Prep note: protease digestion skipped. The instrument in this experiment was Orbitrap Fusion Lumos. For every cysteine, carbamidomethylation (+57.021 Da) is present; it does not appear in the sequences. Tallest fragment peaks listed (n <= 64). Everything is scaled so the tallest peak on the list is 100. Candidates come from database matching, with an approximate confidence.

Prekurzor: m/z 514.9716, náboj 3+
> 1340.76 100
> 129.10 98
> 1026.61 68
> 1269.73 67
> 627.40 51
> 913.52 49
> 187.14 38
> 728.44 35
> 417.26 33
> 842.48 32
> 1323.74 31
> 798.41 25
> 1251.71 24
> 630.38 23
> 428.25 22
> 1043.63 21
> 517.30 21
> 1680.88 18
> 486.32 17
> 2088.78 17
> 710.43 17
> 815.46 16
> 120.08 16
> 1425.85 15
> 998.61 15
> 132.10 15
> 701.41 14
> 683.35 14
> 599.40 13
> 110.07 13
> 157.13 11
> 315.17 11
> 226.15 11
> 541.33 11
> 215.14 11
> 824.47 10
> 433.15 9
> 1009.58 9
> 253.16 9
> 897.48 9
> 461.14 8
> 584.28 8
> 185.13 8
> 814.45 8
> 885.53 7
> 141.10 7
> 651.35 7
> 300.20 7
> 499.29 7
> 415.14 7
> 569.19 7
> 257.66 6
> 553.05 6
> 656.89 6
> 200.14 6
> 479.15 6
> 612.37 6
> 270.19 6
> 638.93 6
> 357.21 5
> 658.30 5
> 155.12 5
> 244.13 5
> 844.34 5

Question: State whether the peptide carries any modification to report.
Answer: Negative.

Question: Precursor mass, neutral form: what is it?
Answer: It comes to 1541.893 Da, via (m/z − 1.00728) × 3.

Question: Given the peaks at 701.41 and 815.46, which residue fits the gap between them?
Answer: Gap: 114.05 | Match: asparagine (N) | Residue mass: 114.04

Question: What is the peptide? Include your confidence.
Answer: LRFPLTNAIKDALA - 99%

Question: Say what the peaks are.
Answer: [(120.08, "immonium F"), (185.13, "y2-H2O"), (187.14, "internal-LT-CO"), (215.14, "internal-LT"), (244.13, "internal-KD"), (253.16, "b2-NH3"), (257.66, "b4(2+)"), (270.19, "b2"), (315.17, "internal-KDA"), (357.21, "internal-IKD"), (417.26, "b3"), (428.25, "internal-AIKD"), (499.29, "y5-H2O"), (517.30, "y5"), (599.40, "a5"), (612.37, "y6-H2O"), (627.40, "b5"), (630.38, "y6"), (701.41, "y7"), (710.43, "b6-H2O"), (728.44, "b6"), (815.46, "y8"), (824.47, "b7-H2O"), (842.48, "b7"), (885.53, "a8"), (913.52, "b8"), (998.61, "a9"), (1009.58, "b9-NH3"), (1026.61, "b9"), (1251.71, "b11-H2O"), (1269.73, "b11"), (1323.74, "b12-NH3"), (1340.76, "b12")]